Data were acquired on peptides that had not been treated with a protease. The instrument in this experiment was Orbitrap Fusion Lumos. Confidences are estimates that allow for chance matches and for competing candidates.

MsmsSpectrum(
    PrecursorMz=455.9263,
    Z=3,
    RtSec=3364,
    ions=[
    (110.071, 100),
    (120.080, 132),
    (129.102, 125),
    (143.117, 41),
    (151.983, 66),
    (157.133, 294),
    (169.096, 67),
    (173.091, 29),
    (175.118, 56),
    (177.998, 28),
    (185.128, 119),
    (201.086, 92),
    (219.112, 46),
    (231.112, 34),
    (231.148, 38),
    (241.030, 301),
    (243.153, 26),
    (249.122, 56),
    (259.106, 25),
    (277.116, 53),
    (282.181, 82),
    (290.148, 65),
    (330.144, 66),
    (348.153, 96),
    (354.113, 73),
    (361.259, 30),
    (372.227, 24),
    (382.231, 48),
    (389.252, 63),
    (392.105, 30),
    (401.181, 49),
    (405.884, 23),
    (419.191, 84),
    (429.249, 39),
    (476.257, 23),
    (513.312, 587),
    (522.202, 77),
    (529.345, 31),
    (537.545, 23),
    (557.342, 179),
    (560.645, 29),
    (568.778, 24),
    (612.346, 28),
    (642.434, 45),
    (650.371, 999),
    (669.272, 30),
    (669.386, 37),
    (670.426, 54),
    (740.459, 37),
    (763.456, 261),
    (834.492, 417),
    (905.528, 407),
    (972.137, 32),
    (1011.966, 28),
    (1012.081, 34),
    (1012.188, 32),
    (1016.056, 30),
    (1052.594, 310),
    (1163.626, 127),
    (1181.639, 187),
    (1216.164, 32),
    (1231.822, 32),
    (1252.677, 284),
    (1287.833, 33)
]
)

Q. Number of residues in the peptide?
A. The peptide has 13 residues.

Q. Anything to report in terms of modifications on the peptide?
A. No, there is none to report.

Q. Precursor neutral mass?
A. 1364.757 Da, the result of (m/z minus 1.00728) times 3.

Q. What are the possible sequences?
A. LAEFAALHGPALR
Certainty: very strong, 99%
Next best: none

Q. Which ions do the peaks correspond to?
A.
- imm. H, 110.071
- imm. F, 120.080
- a2+, 157.133
- internal PA, 169.096
- internal AE-CO, 173.091
- y1+, 175.118
- b2+, 185.128
- internal AE, 201.086
- internal FA, 219.112
- internal EF-CO, 249.122
- internal EF-H2O, 259.106
- internal EF, 277.116
- internal PAL, 282.181
- internal FAA, 290.148
- internal AEF-H2O, 330.144
- internal AEF, 348.153
- y7++, 382.231
- internal AEFA, 419.191
- y5+, 513.312
- y6+, 650.371
- y7+, 763.456
- y8+, 834.492
- y9+, 905.528
- y10+, 1052.594
- y11-H2O+, 1163.626
- y11+, 1181.639
- y12+, 1252.677

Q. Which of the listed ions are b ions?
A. b2.

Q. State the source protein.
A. Tubulin--tyrosine ligase-like protein 12 (TTLL12, Q14166, Homo sapiens), residues 28 to 40.

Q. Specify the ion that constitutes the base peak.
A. What appears at m/z 650.371 is y6+, namely the last 6 residues (HGPALR), charge 1+.

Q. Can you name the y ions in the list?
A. y1, y5, y6, y7, y8, y9, y10, y11 and y12.